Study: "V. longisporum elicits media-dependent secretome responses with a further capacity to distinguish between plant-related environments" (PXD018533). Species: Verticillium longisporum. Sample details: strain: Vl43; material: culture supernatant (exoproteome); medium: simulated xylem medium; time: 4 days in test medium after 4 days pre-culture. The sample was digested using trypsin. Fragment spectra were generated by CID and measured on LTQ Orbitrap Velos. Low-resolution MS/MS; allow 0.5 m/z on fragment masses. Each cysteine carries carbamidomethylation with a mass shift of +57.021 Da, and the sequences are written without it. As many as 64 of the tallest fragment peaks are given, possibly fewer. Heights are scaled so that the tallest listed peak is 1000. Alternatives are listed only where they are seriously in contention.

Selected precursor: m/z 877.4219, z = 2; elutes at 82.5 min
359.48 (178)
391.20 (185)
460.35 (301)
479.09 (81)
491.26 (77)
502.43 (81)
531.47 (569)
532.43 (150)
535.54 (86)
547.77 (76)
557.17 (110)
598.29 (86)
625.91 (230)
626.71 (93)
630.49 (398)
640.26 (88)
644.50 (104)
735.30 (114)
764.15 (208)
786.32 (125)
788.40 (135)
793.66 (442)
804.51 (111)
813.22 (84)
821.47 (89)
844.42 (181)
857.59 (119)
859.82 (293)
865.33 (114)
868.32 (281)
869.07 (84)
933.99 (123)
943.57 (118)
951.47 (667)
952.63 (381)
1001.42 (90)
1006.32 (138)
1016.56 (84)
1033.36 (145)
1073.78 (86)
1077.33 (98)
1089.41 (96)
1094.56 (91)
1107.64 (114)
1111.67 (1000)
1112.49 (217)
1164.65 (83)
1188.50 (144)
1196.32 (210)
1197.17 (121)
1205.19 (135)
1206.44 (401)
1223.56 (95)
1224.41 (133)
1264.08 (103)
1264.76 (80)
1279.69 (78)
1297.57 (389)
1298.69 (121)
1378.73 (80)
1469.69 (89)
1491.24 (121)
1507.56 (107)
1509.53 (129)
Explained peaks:
  359.48 y3+
  460.35 y4+
  531.47 y5+
  630.49 y6+
  793.66 y7+
  951.47 y9+
  1111.67 y10+
  1297.57 y11+
  1469.69 y13+
  764.15 y14++
  1223.56 b11+
  1094.56 y10-NH3+
  1279.69 y11-H2O+
  786.32 b7-NH3+
  943.57 b9-H2O+
  1107.64 b10-NH3+
  1378.73 b13-NH3+
  868.32 precursor-H2O++
  532.43 y5+ isotope
  952.63 y9+ isotope
  1112.49 y10+ isotope
  1298.69 y11+ isotope
Top hit: LNGGDWCGTYVATIAR
Estimated confidence: secure
Molecular formula: C76H116N22O24S; Calculated mass: 1752.8254 Da; Precursor mass error: +2.2 ppm; Explained intensity: 54%; Cleavages seen: 10 of 15; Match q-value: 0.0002; Protein's organism: Verticillium longisporum; Neutral mass: 1752.829 Da; Stretches of unproven order: L1-N2, G4-D5, G8-T9, I14-R16